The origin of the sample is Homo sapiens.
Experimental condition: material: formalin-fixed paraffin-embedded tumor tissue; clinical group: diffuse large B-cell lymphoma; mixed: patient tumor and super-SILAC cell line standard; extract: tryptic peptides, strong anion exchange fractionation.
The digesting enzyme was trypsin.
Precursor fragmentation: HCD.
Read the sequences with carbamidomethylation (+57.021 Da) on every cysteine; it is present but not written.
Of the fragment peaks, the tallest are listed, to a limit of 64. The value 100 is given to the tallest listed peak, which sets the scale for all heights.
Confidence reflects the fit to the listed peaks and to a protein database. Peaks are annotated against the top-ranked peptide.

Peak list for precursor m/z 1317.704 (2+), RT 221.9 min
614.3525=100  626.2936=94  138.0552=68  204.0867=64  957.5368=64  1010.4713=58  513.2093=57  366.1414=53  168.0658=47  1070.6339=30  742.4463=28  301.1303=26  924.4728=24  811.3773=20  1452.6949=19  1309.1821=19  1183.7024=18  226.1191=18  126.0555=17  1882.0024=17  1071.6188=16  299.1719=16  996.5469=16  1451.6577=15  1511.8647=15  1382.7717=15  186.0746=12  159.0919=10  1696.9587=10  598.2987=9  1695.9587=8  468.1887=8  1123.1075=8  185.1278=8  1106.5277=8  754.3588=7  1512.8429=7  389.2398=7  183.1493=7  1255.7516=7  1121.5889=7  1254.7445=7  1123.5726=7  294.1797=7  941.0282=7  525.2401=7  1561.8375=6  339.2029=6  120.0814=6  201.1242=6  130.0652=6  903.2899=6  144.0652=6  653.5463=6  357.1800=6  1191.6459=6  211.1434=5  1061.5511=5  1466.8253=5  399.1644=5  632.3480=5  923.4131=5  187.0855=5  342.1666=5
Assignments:
* 389.24 = y3
* 614.35 = y5
* 742.45 = y6
* 957.54 = y8
* 1070.63 = y9
* 1183.70 = y10
* 1254.74 = y11
* 1511.86 = y13
* 1695.96 = y15
* 941.03 = y17++
* 399.16 = b3
* 513.21 = b4
* 626.29 = b5
* 754.36 = b6
* 811.38 = b7
* 1010.47 = b9
* 996.55 = y18-NH3++
* 1106.53 = b10-NH3
* 598.30 = a5
* 1309.18 = parent-NH3++
* 185.13 = internal-AL
* 201.12 = internal-IS
* 226.12 = internal-PQ
* 299.17 = internal-LQG
* 301.13 = internal-WN
* 339.20 = internal-PQL
* 159.09 = W immonium
* 1255.75 = y11 iso1
* 1696.96 = y15 iso1
Proposed peptide: (-17.03)-QTWNLQGQALEQAIISQKPQLEK 99%
PTMs: cyclisation to pyroglutamate on the N-terminus | Protein: Tyrosine-protein kinase SYK (SYK, P43405) | Protein's organism: Homo sapiens